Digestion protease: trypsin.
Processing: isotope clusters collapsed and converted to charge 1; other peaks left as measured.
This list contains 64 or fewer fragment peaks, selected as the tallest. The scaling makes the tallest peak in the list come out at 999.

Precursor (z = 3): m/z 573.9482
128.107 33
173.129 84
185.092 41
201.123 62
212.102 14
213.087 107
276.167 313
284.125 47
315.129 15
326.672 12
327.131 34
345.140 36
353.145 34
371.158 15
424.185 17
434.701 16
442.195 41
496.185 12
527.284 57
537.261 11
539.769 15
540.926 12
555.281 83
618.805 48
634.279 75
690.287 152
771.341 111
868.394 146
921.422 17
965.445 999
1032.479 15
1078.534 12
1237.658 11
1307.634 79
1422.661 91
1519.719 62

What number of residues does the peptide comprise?
Number of residues: 17.

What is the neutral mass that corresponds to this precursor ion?
1718.823 Da; that is (m/z − 1.00728) times 3.

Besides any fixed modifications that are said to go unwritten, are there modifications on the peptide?
No reportable modification.

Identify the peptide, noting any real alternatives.
1) VTPDASALPPHGEGDTR 0.99

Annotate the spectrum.
173.129 a2; 185.092 internal PD-CO; 201.123 b2; 213.087 internal PD; 276.167 y2; 284.125 internal PDA; 345.140 internal DASA; 371.158 internal PDAS; 434.701 y8++; 442.195 internal PDASA; 539.769 y10++; 540.926 y16+++; 555.281 internal PDASAL; 618.805 y12++; 634.279 y6; 771.341 y7; 868.394 y8; 965.445 y9; 1078.534 y10; 1307.634 y13; 1422.661 y14; 1519.719 y15